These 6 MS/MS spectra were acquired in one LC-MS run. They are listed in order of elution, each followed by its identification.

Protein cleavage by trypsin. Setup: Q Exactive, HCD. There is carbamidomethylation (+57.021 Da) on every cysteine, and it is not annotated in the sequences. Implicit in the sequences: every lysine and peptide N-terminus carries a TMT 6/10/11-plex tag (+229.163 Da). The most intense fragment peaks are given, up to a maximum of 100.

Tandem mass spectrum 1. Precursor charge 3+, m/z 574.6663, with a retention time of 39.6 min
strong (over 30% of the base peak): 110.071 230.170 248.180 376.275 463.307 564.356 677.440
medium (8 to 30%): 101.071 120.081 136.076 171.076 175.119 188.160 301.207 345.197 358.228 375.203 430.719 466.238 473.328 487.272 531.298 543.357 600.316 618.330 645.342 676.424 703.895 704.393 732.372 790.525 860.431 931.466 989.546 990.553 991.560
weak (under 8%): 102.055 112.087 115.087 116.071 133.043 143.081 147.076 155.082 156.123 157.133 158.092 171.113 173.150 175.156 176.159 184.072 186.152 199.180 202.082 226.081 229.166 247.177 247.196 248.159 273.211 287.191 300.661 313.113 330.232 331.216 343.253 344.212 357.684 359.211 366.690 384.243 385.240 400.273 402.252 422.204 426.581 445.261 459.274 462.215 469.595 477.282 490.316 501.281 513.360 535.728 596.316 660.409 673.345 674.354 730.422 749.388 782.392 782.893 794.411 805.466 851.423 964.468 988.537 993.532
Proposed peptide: ATESNQAIITSK isolated at M+1 (prob. 99%)
Peak annotations: tag ion at 230.170; y1 at 376.275; y3 at 564.356; y2 at 463.307; y4 at 677.440; b3 at 531.298; b7 at 931.466; b4 at 618.330; imm(Q) at 101.071; b5 at 732.372; b6 at 860.431; b1 at 301.207; y5 at 790.525; b4-H2O at 600.316; a1 at 273.211; b2 at 402.252; imm(E) at 102.055; y4-NH3 at 660.409; b2-H2O at 384.243

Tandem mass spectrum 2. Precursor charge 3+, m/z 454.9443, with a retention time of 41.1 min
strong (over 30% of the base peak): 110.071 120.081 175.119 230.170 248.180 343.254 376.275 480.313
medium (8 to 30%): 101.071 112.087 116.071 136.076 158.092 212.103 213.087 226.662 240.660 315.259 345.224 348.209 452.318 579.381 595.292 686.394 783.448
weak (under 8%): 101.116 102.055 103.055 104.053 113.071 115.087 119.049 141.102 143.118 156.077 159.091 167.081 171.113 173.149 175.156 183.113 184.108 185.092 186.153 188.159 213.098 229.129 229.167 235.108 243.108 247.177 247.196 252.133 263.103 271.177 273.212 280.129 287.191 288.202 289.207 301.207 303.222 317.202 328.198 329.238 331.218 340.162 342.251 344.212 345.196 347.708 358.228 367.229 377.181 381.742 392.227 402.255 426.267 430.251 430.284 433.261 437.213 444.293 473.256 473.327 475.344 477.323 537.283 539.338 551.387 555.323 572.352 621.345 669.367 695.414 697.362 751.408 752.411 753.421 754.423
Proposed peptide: LHVPNQVGIR isolated at M+1 (prob. 99%)
Peak annotations: imm(H) at 110.071; tag ion at 230.170; b2 at 480.313; b1 at 343.254; y1 at 175.119; a1 at 315.259; b2^2 at 240.660; y1-NH3 at 158.092; y6 at 686.394; y7 at 783.448; a2 at 452.318; y3 at 345.224; b3 at 579.381; imm(Q) at 101.071; imm(R-NH3) at 112.087; y4 at 444.293; y5 at 572.352; int. PNQ at 340.162; a3 at 551.387; y6-NH3 at 669.367; y2-NH3 at 271.177; y7^2 at 392.227; y3-NH3 at 328.198; y2 at 288.202; y5-NH3 at 555.323

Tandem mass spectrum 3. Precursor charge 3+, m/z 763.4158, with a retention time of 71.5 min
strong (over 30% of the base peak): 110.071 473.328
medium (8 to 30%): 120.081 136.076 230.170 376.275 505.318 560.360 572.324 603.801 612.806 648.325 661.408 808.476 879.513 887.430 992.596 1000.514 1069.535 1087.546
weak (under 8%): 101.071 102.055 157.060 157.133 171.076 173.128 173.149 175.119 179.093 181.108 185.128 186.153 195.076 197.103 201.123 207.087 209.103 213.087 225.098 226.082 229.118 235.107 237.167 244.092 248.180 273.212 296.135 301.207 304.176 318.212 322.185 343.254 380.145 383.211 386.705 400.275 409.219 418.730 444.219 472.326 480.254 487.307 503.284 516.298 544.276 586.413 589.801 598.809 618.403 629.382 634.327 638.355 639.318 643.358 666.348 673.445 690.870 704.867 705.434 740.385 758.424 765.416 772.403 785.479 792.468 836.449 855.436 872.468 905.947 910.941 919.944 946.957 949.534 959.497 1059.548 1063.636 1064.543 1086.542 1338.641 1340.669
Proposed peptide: AVGDAEDLSHALAFTSPK isolated at M+1 (prob. 99%)
Peak annotations: imm(H) at 110.071; y2 at 473.328; tag ion at 230.170; y1 at 376.275; b11^2 at 648.325; b7 at 887.430; b9 at 1087.546; y4 at 661.408; b10^2 at 612.806; y6 at 879.513; y5 at 808.476; y3 at 560.360; b10-H2O^2 at 603.801; b4 at 572.324; b9-H2O at 1069.535; b8 at 1000.514; imm(F) at 120.081; y7 at 992.596; b12^2 at 704.867; int. HA at 209.103; b1 at 301.207; b13^2 at 740.385; y12^2 at 758.424; int. LS-CO at 173.128; y8 at 1063.636; imm(E) at 102.055; int. SH-CO at 197.103; b6 at 772.403; b5 at 643.358; b2 at 400.275; int. LS at 201.123; int. SHA at 296.135; int. HA-CO at 181.108; int. SH at 225.098; int. AL at 185.128; a9 at 1059.548; int. DL at 229.118; a1 at 273.212; int. HAL at 322.185; b11-H2O^2 at 639.318; int. AL-CO at 157.133; int. GDA at 244.092; int. SH-H2O at 207.087; int. LSHA at 409.219; b15-H2O^2 at 855.436; y2^2 at 237.167

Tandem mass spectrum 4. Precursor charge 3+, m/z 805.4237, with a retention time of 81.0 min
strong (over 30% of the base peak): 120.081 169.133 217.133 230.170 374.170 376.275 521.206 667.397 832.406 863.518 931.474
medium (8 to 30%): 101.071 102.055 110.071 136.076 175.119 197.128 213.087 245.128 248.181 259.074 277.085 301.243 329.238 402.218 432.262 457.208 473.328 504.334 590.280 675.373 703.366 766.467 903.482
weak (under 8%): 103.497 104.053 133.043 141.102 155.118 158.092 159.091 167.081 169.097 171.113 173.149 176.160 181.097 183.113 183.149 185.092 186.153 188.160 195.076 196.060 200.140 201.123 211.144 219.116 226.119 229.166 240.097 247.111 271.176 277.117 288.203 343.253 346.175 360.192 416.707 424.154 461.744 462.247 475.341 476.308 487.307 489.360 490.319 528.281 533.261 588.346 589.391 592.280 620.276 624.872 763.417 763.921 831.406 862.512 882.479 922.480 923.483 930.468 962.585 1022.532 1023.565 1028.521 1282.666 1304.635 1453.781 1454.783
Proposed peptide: GDMGIEVPFEM[+15.9949]VPVYQK isolated at M+1 (prob. 99%)
Peak annotations: b6 at 832.406; y5 at 863.518; b7 at 931.474; tag ion at 230.170; y1 at 376.275; y3 at 667.397; int. PFE at 374.170; int. VP-CO at 169.133; int. PFEM[+15.9949] at 521.206; int. PF-CO at 217.133; imm(F) at 120.081; int. PF at 245.128; imm(Y) at 136.076; int. VP at 197.128; b5 at 703.366; y2 at 504.334; b4 at 590.280; imm(E) at 102.055; b2 at 402.218; y5^2 at 432.262; int. EM[+15.9949] at 277.085; y4 at 766.467; imm(Q) at 101.071; a5 at 675.373; y13-H2O^2 at 903.482; int. EM[+15.9949]-H2O at 259.074; int. M[+15.9949]V-CO at 219.116; b3 at 533.261; y2-NH3 at 487.307; int. FEM[+15.9949] at 424.154; b10 at 1304.635; int. PFEM[+15.9949]V at 620.276; y6 at 962.585; imm(M) at 104.053; int. FE at 277.117; int. PVY at 360.192; int. M[+15.9949]V at 247.111; int. GI at 171.113; b8 at 1028.521

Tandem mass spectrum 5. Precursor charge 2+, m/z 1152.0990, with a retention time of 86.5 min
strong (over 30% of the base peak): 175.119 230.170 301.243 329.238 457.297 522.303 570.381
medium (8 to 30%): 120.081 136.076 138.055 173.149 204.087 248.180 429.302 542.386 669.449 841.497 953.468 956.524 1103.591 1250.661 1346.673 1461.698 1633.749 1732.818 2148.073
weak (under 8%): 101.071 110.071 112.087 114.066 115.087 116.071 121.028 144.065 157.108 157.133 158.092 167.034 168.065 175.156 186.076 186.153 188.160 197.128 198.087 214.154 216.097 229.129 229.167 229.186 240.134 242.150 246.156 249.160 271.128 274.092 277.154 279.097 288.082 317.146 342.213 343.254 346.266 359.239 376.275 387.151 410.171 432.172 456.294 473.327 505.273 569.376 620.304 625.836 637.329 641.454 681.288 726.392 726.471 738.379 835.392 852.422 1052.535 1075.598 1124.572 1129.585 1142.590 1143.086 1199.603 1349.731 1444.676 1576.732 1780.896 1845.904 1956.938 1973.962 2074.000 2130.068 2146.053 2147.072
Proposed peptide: VQLVGDDFFVTNTDYLAR isolated at M+1 (prob. 99%)
Peak annotations: tag ion at 230.170; b2 at 457.297; y4 at 522.303; b1 at 329.238; b3 at 570.381; a1 at 301.243; y1 at 175.119; b4 at 669.449; b7 at 956.524; imm(F) at 120.081; y11 at 1346.673; a3 at 542.386; y14 at 1633.749; b6 at 841.497; y12 at 1461.698; imm(Y) at 136.076; b8 at 1103.591; b9 at 1250.661; y15 at 1732.818; a2 at 429.302; y8 at 953.468; y1-NH3 at 158.092; precursor-NH3^2 at 1143.086; b10 at 1349.731; y2-NH3 at 229.129; a4 at 641.454; y3 at 359.239; y16 at 1845.904; y9 at 1052.535; int. TN at 216.097; y2 at 246.156; y17 at 1973.962; y10 at 1199.603; y17-NH3 at 1956.938; b5 at 726.471; y3-NH3 at 342.213; y5 at 637.329; b14 at 1780.896; precursor-H2O^2 at 1142.590; int. TNTD at 432.172; y13 at 1576.732; imm(R-NH3) at 112.087; int. QL-CO at 214.154; int. YL at 277.154; y6 at 738.379; y7 at 852.422; int. YL-CO at 249.160; int. QL at 242.150; y7-NH3 at 835.392; y4-NH3 at 505.273; int. VGDD at 387.151; int. GDD at 288.082; imm(Q) at 101.071; y5-NH3 at 620.304; y12-NH3 at 1444.676; int. TNT at 317.146; a8 at 1075.598; int. DY at 279.097; y1-H2O at 157.108; int. DFF at 410.171; int. TN-H2O at 198.087

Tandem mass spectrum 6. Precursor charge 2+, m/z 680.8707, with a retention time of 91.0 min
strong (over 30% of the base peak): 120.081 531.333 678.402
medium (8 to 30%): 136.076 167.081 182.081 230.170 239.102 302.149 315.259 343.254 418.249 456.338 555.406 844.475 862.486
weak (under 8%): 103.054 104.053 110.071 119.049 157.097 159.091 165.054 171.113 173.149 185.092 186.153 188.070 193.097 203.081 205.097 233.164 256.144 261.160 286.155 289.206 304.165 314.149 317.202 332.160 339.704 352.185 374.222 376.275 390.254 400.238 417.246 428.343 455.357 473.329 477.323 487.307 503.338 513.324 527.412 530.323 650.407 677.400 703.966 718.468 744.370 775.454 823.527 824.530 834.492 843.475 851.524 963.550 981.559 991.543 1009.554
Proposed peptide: STIFPSFIGY (prob. 99%)
Peak annotations: imm(F) at 120.081; b4 at 678.402; b3 at 531.333; b6-H2O at 844.475; tag ion at 230.170; imm(Y) at 136.076; b6 at 862.486; b2 at 418.249; int. PS-H2O at 167.081; y1 at 182.081; y2 at 239.102; a7 at 981.559; int. FPS-H2O at 314.149; a3 at 503.338; a4 at 650.407; b7 at 1009.554; int. PS at 185.092; int. IF-CO at 233.164; b1 at 317.202; b7-H2O at 991.543; int. FPS at 332.160; b3-H2O at 513.324; a6 at 834.492; int. PS-CO at 157.097; int. IG at 171.113; a2 at 390.254; b2-H2O at 400.238; b5 at 775.454; int. IF at 261.160; a1 at 289.206; y3 at 352.185